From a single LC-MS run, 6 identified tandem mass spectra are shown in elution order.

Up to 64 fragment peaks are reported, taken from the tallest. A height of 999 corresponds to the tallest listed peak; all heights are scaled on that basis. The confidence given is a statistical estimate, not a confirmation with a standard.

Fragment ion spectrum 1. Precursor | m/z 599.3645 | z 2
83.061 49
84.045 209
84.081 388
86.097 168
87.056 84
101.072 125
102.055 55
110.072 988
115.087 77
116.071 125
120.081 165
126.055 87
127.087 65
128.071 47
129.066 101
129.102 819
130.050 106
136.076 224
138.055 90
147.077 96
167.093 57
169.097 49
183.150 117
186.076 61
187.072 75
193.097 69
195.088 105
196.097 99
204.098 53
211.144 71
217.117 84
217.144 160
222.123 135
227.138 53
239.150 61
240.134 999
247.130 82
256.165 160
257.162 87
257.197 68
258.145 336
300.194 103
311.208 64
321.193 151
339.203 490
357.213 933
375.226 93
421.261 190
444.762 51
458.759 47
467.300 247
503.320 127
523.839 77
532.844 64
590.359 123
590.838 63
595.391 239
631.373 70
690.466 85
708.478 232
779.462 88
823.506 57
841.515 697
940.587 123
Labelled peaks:
- y2 +LD, 247.130
- y3 +K, 375.226
- y4 +K, 503.320
- y5 +Q, 631.373
- y7 +PL, 841.515
- y7++, 421.261
- y8 +V, 940.587
- b2 +EK, 258.145
- b3 +V, 357.213
- b7, 823.506
- b9++ +KL, 532.844
- b2-H2O, 240.134
- b3-H2O, 339.203
- b8-H2O++, 467.300
- b9-H2O++, 523.839
- a1, 102.055
- parent-H2O++, 590.359
- internal-PL-CO, 183.150
- internal-PL, 211.144
- internal-QK, 257.162
- internal-KK, 257.197
- internal-PLQKK, 595.391
- internal-PLQKKL, 708.478
- imm(E-H2O), 84.045
- imm(K-NH3), 84.081
- imm(L/I), 86.097
- imm(Q), 101.072
Match: EKVPLQKKLD
Match probability: 0.99
Modified residues: none
Formula: C54H96N14O16
Cleavages seen: 7 of 9
Measured neutral mass: 1196.714 Da

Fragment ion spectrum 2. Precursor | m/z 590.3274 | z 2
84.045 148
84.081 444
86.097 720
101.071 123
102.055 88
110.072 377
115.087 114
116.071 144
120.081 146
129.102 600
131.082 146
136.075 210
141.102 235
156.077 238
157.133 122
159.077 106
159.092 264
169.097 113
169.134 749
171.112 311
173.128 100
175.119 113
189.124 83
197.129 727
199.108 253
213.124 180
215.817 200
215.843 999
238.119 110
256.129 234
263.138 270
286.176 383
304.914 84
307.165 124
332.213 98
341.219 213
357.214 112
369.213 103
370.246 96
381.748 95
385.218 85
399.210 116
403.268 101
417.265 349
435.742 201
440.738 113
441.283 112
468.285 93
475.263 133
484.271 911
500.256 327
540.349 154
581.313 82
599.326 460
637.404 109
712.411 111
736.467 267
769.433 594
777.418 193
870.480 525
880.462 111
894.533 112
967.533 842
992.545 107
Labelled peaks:
- y1 +R, 175.119
- y3 +HS, 399.210
- y4 +T, 500.256
- y5 +V, 599.326
- y6 +I, 712.411
- y7 +G, 769.433
- y7++, 385.218
- y8 +T, 870.480
- y8++, 435.742
- y9 +P, 967.533
- y9++, 484.271
- b2 +(ac)-AV, 213.124
- y9-H2O++, 475.263
- internal-PTG-H2O, 238.119
- internal-PTG, 256.129
- internal-PTGI, 369.213
- internal-PTGIV, 468.285
- imm(L/I), 86.097
- imm(H), 110.072
Match: (ac)-AVPTGIVTHSR
Match probability: 0.99
Modified residues: acetylation on the N-terminus
Formula: C51H86N16O16
Cleavages seen: 8 of 10
Measured neutral mass: 1178.640 Da

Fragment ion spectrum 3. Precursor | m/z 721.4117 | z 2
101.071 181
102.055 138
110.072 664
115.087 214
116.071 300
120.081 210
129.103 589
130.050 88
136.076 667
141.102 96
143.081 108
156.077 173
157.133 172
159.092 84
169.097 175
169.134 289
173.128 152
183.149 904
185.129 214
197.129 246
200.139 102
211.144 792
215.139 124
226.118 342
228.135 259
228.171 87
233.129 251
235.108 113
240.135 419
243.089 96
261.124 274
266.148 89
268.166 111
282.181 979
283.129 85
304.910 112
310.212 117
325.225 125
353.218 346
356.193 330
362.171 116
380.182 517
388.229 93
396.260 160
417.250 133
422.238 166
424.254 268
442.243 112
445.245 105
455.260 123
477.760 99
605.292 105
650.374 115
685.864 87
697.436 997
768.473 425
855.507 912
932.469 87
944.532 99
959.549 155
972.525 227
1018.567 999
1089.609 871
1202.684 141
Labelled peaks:
- y4, 388.229
- y7 +PVL, 697.436
- y8 +A, 768.473
- y9 +S, 855.507
- y10 +Y, 1018.567
- y11 +A, 1089.609
- y12 +L, 1202.684
- y13++ +P, 650.374
- b2 +AA, 143.081
- b3 +P, 240.135
- b4 +L, 353.218
- b5 +A, 424.254
- a2, 115.087
- a4, 325.225
- a5, 396.260
- internal-APV, 268.166
- internal-APL, 282.181
- internal-PVL, 310.212
- internal-PLAY, 445.245
- imm(Y), 136.076
Match: AAPLAYSAPVLAARA
Match probability: 0.99
Modified residues: none
Formula: C66H108N18O18
Cleavages seen: 8 of 14
Measured neutral mass: 1440.809 Da

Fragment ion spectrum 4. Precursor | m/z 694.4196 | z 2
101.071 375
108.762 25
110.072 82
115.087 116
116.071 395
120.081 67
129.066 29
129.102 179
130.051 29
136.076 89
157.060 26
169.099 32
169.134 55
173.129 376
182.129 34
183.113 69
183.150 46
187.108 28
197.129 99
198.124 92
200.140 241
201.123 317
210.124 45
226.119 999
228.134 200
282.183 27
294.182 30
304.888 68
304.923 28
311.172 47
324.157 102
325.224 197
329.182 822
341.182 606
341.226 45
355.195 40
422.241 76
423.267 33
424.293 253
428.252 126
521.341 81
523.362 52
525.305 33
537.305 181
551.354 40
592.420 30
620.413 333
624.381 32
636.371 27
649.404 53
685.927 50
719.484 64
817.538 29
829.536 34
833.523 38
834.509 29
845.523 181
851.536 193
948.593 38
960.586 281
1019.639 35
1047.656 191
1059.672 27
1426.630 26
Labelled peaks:
- y1 +P, 116.071
- y3 +PQ, 341.182
- y5 +PV, 537.305
- y6 +V, 636.371
- y9 +PVK, 960.586
- b2 +TV, 201.123
- b3 +Q, 329.182
- b4 +V, 428.252
- b5 +P, 525.305
- b6 +V, 624.381
- b8 +KV, 851.536
- b9 +P, 948.593
- b10 +V, 1047.656
- y2-H2O, 226.119
- y3-NH3, 324.157
- y4-H2O, 422.241
- b2-H2O, 183.113
- b3-H2O, 311.172
- b8-H2O, 833.523
- b8-NH3, 834.509
- a2, 173.129
- internal-VP-CO, 169.134
- internal-VP, 197.129
- internal-VQ-CO, 200.140
- internal-VQ, 228.134
- internal-PVP, 294.182
- internal-PVK, 325.224
- internal-VPVK, 424.293
- internal-PVKVPV, 620.413
- imm(Q), 101.071
Match: TVQVPVKVPVPQP
Match probability: 0.99
Modified residues: none
Formula: C65H110N16O17
Cleavages seen: 10 of 12
Measured neutral mass: 1386.825 Da

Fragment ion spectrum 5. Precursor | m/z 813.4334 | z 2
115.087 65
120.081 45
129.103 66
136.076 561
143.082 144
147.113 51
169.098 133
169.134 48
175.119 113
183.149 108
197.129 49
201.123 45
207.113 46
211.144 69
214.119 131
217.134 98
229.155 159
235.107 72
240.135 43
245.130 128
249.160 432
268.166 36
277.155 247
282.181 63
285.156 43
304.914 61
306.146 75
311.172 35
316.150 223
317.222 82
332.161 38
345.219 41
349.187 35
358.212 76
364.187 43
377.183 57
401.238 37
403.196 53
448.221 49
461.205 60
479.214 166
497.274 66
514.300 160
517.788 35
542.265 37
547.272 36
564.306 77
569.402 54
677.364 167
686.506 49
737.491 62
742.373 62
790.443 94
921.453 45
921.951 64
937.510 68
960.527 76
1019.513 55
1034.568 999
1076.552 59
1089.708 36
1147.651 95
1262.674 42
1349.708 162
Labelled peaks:
- y1 +R, 175.119
- y4 +PLE, 514.300
- y5 +Y, 677.364
- y6 +I, 790.443
- y7 +F, 937.510
- y8 +P, 1034.568
- y8++, 517.788
- y9 +L, 1147.651
- y10 +D, 1262.674
- y11 +S, 1349.708
- b2 +YL, 277.155
- b3 +S, 364.187
- b4 +D, 479.214
- y4-NH3, 497.274
- b4-H2O, 461.205
- a2, 249.160
- internal-LP-CO, 183.149
- internal-LS, 201.123
- internal-LP, 211.144
- internal-PF-CO, 217.134
- internal-PF, 245.130
- internal-LSD, 316.150
- internal-LPF, 358.212
- imm(F), 120.081
- imm(Y), 136.076
Match: YLSDLPFIYPLER
Match probability: 0.99
Modified residues: none
Formula: C79H116N16O21
Cleavages seen: 9 of 12
Measured neutral mass: 1624.852 Da

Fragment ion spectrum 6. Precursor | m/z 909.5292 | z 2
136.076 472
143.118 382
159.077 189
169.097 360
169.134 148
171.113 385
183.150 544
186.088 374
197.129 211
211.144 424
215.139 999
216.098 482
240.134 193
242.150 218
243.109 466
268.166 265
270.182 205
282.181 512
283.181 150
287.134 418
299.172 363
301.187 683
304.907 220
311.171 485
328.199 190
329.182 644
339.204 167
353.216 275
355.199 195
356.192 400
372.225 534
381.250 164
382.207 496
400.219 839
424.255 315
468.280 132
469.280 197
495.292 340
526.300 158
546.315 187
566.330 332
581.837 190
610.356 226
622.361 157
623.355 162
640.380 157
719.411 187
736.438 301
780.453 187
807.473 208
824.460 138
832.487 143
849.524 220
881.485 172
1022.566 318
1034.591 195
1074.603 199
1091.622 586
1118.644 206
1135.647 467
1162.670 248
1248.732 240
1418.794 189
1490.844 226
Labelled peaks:
- y2 +VP, 215.139
- b2 +SA, 159.077
- b3 +G, 216.098
- b4 +I, 329.182
- b5 +A, 400.219
- b7 +PI, 610.356
- b12, 1022.566
- b13 +I, 1135.647
- b14 +L, 1248.732
- b17 +GQG, 1490.844
- y2-H2O, 197.129
- b4-H2O, 311.171
- b5-H2O, 382.207
- a4, 301.187
- a5, 372.225
- internal-AGI, 242.150
- internal-NAG, 243.109
- internal-PIG, 268.166
- internal-GIV, 270.182
- internal-IAP, 282.181
- internal-LNA, 299.172
- internal-GIAP, 339.204
- internal-GLNA, 356.192
- internal-PIGL, 381.250
- internal-PIGLN, 495.292
- internal-PIGLNA, 566.330
Match: SAGIAPIGLNAGILGQGIVP
Match probability: 0.99
Modified residues: none
Formula: C82H140N22O24
Cleavages seen: 10 of 19
Measured neutral mass: 1817.044 Da

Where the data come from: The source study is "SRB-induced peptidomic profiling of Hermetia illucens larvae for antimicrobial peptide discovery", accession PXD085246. The sample under study is from Hermetia illucens. Whole larvae collected 24 h after injection were ground in liquid nitrogen and lysed in 8 M urea with protease inhibitor, sonicated and centrifuged; peptides were collected by ultrafiltration and analysed by EASY-nLC 1200 nanoLC-MS/MS on a Q Exactive HF-X. Experimental condition: material: whole larvae; time: fifth-instar larvae, 24 h after challenge; treatment: untreated control; extract: 8 M urea lysate, ultrafiltration filtrate (peptides). A protease was not used on the sample before the peptides were measured. Note that the data were acquired on Q Exactive HF-X with HCD fragmentation.